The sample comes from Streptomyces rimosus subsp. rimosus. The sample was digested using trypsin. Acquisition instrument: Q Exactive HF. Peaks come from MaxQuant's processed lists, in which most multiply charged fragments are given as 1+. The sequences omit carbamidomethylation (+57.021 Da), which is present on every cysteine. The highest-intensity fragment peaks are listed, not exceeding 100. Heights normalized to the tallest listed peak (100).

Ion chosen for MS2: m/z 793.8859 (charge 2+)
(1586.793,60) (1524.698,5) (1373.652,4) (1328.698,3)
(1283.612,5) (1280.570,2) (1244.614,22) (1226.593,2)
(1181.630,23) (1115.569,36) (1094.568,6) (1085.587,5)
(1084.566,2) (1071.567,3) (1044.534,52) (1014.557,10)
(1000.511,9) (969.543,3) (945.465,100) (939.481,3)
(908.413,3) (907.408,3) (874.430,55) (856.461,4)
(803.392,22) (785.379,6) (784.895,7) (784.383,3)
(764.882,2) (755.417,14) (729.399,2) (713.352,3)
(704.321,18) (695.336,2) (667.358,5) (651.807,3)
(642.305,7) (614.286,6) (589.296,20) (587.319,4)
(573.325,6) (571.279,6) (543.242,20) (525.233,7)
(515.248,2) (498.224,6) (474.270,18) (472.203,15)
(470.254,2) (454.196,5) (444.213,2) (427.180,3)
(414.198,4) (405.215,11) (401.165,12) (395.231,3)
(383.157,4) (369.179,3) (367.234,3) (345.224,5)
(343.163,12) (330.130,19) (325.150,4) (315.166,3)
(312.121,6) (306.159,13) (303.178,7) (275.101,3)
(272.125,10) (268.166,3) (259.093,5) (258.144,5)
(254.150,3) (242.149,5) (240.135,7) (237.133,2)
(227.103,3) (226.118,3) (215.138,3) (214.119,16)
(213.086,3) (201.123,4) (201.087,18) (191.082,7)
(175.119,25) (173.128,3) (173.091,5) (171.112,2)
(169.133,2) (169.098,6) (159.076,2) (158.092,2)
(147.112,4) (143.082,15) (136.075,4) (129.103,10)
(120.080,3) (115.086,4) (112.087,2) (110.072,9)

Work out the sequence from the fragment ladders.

Charge 2+ and m/z 793.8859 put the neutral mass of the precursor at 1585.757 Da.

y ladder (C-terminus first), start = water + proton (19.018):
y1 175.119: +156.101 = R
y3 345.224: +170.105 = a gap that fits A + V, or G + L/I (order open)
y4 474.270: +129.046 = E
y5 589.296: +115.026 = D
y6 704.321: +115.025 = D
y7 803.392: +99.071 = V
y8 874.430: +71.038 = A
y9 945.465: +71.035 = A
y10 1044.534: +99.069 = V
y11 1115.569: +71.035 = A
y12 1244.614: +129.045 = E
y13 1373.652: +129.038 = E
Last y ion to whole peptide (MH+): 213.11 = a gap that fits G + R, or N + V (order open)

b series | from N-terminus | start H+ (1.007):
b2 143.082: +142.075 = a gap consistent with A + A
b3 214.119: +71.037 = A
b4 343.163: +129.044 = E
b5 472.203: +129.040 = E
b6 543.242: +71.039 = A
b7 642.305: +99.063 = V
b8 713.352: +71.047 = A
b9 784.383: +71.031 = A

The steps fix [142.075 Da]AEEAVAAVDDE[170.105 Da]R, where a mass stands for residues that they leave open.

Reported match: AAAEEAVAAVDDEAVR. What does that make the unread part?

142.075 Da is AA, whose residues add up to 142.074.
170.105 Da is AV, whose residues add up to 170.106.
Calculated mass 1585.758 Da; observed 1585.757 Da.

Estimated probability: 99%
Assigned peaks:
mz,ion
112.087,R-17 immonium
115.086,a2
143.082,b2
158.092,y1-17
171.112,int(AV)
173.091,int(AE-28)
175.119,y1
201.087,int(AE)
214.119,b3
242.149,int(AVA)
259.093,int(EE)
272.125,int(AAE)
312.121,int(AEE-18)
315.166,a4
325.150,b4-18
330.130,int(AEE)
343.163,b4
345.224,y3
401.165,int(AAEE)
444.213,a5
454.196,b5-18
472.203,b5
474.270,y4
515.248,a6
525.233,b6-18
543.242,b6
571.279,y5-18
589.296,y5
642.305,b7
695.336,b8-18
704.321,y6
713.352,b8
784.383,b9
785.379,precursor-17(2+)
803.392,y7
874.430,y8
945.465,y9
1044.534,y10
1115.569,y11
1226.593,y12-18
1244.614,y12
1373.652,y13